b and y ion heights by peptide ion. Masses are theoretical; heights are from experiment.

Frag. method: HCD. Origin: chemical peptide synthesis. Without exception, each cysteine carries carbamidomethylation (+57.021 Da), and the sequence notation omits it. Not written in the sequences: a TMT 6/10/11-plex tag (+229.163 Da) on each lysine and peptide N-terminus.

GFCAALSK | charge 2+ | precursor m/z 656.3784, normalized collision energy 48
287.192 100 b1
376.276 35 y1
434.260 50 b2
463.308 36 y2
576.392 14 y3
594.291 72 b3
647.429 9 y4
665.328 58 b4
718.466 5 y5
736.365 33 b5
849.449 5 b6
878.497 2 y6
936.481 1 b7

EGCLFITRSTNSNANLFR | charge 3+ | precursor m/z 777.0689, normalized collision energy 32
175.119 100 y1
689.349 67 b4
836.417 67 b5
947.968 67 b15^2+
985.997 33 y17^2+
1123.549 33 y10

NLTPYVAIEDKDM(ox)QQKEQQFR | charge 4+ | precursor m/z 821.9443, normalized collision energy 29
175.119 27 y1
344.213 36 b1
457.297 36 b2
558.345 100 b3
578.305 18 y4
647.352 27 y11^3+
734.382 27 y9^2+
766.404 9 y14^3+
818.461 82 b5
851.993 9 b11^2+
909.506 64 b12^2+
909.811 27 y18^3+
917.529 27 b6
988.567 36 b7
1037.553 9 b20^3+
1092.560 9 y13^2+
1184.620 9 y15^2+
1230.693 9 b9
1345.720 27 b10
1364.212 9 y18^2+

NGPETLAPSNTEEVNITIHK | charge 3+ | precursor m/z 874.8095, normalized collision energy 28
257.171 10 y2^2+
313.713 3 y3^2+
364.237 10 y4^2+
376.276 28 y1
420.779 3 y5^2+
477.800 10 y6^2+
513.335 48 y2
527.335 7 y7^2+
591.856 3 y8^2+
626.419 17 y3
627.330 3 b4
727.466 45 y4
840.550 10 y5
841.462 24 b6
855.965 14 y13^2+
891.483 3 y14^2+
912.499 100 b7
954.593 21 y6
1053.662 7 y7
1096.584 3 b9
1182.704 3 y8
1210.627 3 b10

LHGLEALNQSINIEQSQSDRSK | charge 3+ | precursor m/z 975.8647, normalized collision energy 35
310.208 62 y3^2+
343.254 100 b1
376.276 24 y1
390.234 19 b5^2+
425.753 43 b6^2+
463.308 14 y2
480.313 43 b2
482.295 5 b7^2+
518.783 5 y7^2+
537.335 29 b3
539.316 19 b8^2+
582.812 24 y8^2+
603.346 19 b9^2+
619.409 29 y3
646.862 19 b10^2+
647.333 14 y9^2+
650.419 24 b4
703.875 10 y10^2+
734.436 5 y4
760.425 14 b12^2+
760.897 24 y11^2+
779.461 38 b5
816.967 5 b13^2+
817.439 14 y12^2+
821.468 10 y5
850.498 33 b6
860.955 14 y13^2+
924.984 14 y14^2+
949.526 10 y6
963.582 29 b7
982.006 19 y15^2+
1036.558 19 y7
1038.548 10 y16^2+
1074.066 24 y17^2+
1077.625 19 b8
1138.588 19 y18^2+
1164.617 24 y8
1195.130 10 y19^2+
1205.684 10 b9
1223.640 38 y20^2+
1275.659 14 b21^2+
1292.170 33 y21^2+
1293.660 38 y9
1406.744 14 y10
1519.843 5 b12
1520.787 29 y11
1633.871 10 y12
1720.903 5 y13

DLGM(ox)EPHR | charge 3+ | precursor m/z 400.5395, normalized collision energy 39
156.593 2 y2^2+
175.119 51 y1
205.119 14 y3^2+
312.178 27 y2
345.197 56 b1
409.231 67 y3
458.281 31 b2
515.303 100 b3
538.273 6 y4
662.338 5 b4

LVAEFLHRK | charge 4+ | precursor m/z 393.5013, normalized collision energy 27
223.817 1 y3^3+
261.511 2 y4^3+
266.692 2 y2^2+
310.534 8 y5^3+
335.222 26 y3^2+
343.254 49 b1
353.548 1 y6^3+
376.276 4 y1
377.228 4 y7^3+
391.764 41 y4^2+
442.323 60 b2
465.298 100 y5^2+
513.360 39 b3
520.311 1 b7^2+
529.819 71 y6^2+
565.338 44 y7^2+
642.402 17 b4
789.471 3 b5

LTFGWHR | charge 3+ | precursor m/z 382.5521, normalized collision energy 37
156.593 15 y2^2+
175.119 82 y1
312.178 61 y2
343.254 100 b1
444.302 96 b2
498.257 18 y3
555.279 41 y4
591.370 12 b3
648.392 14 b4
702.347 4 y5

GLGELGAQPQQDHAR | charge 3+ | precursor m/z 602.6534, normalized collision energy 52
175.119 44 y1
192.111 2 y3^2+
246.156 17 y2
287.192 36 b1
383.215 51 y3
400.276 30 b2
457.297 48 b3
498.242 5 y4
586.340 100 b4
626.300 4 y5
699.424 13 b5
754.359 3 y6
756.445 21 b6
827.482 1 b7
851.412 5 y7

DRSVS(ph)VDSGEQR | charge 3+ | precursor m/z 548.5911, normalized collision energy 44
175.119 100 y1
251.153 51 b2^2+
294.669 29 b3^2+
303.178 78 y2
344.203 7 b4^2+
345.197 37 b1
489.242 17 y4
576.274 81 y5
691.301 43 y6
790.369 8 y7

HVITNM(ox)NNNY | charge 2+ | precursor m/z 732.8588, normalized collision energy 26
296.124 11 y2
367.229 16 b1
397.740 8 b5^2+
410.167 6 y3
466.298 44 b2
471.257 18 b6^2+
524.210 5 y4
528.279 21 b7^2+
579.382 100 b3
585.300 52 b8^2+
642.322 67 b9^2+
680.429 43 b4
785.288 8 y6
794.472 39 b5
886.336 11 y7
941.508 31 b6
999.420 4 y8
1055.551 26 b7
1169.594 19 b8

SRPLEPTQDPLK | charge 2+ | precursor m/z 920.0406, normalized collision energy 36
317.202 2 b1
376.276 30 y1
473.303 11 b2
489.360 3 y2
586.413 100 y3
627.338 13 b9^2+
675.864 1 b10^2+
683.440 2 b4
701.440 3 y4
812.483 17 b5
829.498 2 y5
1027.599 12 y7
1138.642 3 b8
1156.641 4 y8
1253.669 90 b9
1366.778 5 y10
1463.806 2 b11

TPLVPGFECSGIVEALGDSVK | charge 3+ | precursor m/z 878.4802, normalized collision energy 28
331.218 6 b1
376.276 35 y1
475.344 12 y2
541.355 7 b3
562.376 16 y3
640.423 100 b4
677.403 18 y4
734.425 59 y5
847.509 15 y6
918.546 11 y7
941.566 7 b7
997.509 3 y17^2+
1047.588 12 y8
1070.608 8 b8
1146.657 9 y9
1230.639 3 b9
1317.671 3 b10
1374.693 6 b11
1487.777 4 b12
1586.845 2 b13